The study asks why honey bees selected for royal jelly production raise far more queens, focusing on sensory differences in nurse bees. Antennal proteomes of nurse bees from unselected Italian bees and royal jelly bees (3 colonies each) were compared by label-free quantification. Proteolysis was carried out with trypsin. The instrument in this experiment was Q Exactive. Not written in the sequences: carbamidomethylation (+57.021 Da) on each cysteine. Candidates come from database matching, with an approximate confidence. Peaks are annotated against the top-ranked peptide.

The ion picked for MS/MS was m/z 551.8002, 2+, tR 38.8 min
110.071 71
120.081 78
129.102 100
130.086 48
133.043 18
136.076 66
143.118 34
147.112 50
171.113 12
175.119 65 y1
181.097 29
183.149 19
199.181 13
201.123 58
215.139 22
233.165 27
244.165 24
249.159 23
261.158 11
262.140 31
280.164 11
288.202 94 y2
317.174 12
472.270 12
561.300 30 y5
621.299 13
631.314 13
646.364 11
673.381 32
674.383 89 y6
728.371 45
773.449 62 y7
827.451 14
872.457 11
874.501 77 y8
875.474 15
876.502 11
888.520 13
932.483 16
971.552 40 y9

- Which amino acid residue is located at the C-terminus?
  Arginine [R].

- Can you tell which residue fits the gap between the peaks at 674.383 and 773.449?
  A residue mass of 99.068, that of valine (V), matches the observed gap of 99.066.

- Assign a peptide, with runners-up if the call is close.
  1. MPTVLSADLR [very strong]

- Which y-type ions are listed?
  y1, y2, y5, y6, y7, y8 and y9.

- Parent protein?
  Electron transfer flavoprotein subunit beta (410308, A0A7M7R479), residues 175 to 184.